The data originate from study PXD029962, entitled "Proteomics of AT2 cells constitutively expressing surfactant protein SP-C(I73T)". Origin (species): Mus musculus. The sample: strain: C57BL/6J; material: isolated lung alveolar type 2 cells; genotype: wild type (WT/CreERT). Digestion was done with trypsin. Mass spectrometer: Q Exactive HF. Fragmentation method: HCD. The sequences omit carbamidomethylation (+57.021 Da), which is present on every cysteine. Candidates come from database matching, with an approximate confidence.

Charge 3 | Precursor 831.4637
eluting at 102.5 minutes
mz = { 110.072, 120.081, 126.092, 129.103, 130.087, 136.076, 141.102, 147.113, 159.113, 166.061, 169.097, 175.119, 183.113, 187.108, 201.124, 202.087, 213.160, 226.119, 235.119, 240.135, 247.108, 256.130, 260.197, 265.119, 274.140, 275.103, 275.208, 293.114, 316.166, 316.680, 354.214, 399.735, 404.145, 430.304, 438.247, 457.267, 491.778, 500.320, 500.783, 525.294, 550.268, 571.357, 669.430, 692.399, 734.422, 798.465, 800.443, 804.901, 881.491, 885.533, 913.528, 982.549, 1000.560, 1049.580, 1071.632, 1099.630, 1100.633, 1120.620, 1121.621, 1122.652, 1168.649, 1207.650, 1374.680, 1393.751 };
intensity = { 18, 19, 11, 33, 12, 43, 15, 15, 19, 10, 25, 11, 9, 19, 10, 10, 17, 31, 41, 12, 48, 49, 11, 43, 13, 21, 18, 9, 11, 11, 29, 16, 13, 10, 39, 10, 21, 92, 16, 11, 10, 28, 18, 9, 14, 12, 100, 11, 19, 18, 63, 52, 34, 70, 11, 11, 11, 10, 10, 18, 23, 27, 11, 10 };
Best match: (ac)-AAPRPPPAISVSVSAPAFYAPQKK
Confidence: near certain, 99%
Theoretical neutral mass: 2491.3587 Da | Precursor error: +4.2 ppm | Intensity explained: 75% | Cleavages seen: 15 of 23 | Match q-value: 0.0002 | Source protein: Zyxin (Zyx, Q62523) | Residues: 2-25 | Organism: Mus musculus | Order taken from the database: A1-R4, P7-A8, S12-V13, P16-A17, P21-Q22
Assignments: 800.443 b8 | 500.320 y4 | 1049.580 y9 | 913.528 b9 | 982.549 b10-H2O | 256.130 int. SAP | 136.076 imm. Y | 438.247 b4 | 1000.560 b10 | 129.103 y1-H2O | 226.119 int. PQ | 354.214 int. PQK | 571.357 y5 | 1207.650 y11 | 169.097 int. AP | 1168.649 b12-H2O | 491.778 b10-H2O²⁺ | 159.113 int. SV-CO | 187.108 int. SV | 120.081 imm. F | 881.491 y7 | 275.208 y2 | 885.533 a9 | 500.783 b10²⁺ | 147.113 y1 | 141.102 int. AP-CO | 734.422 y6 | 274.140 int. SVS | 130.087 y1-NH3 | 240.135 int. APA | 525.294 y9²⁺ | 316.680 b6²⁺ | 1071.632 a11 | 1100.633 b11 isotope | 1099.630 b11 | 316.166 int. PAF | 550.268 int. PAFYA | 457.267 b9²⁺ | 1393.751 y13 | 1121.621 y10 isotope | 1120.620 y10 | 201.124 int. IS | 183.113 int. IS-H2O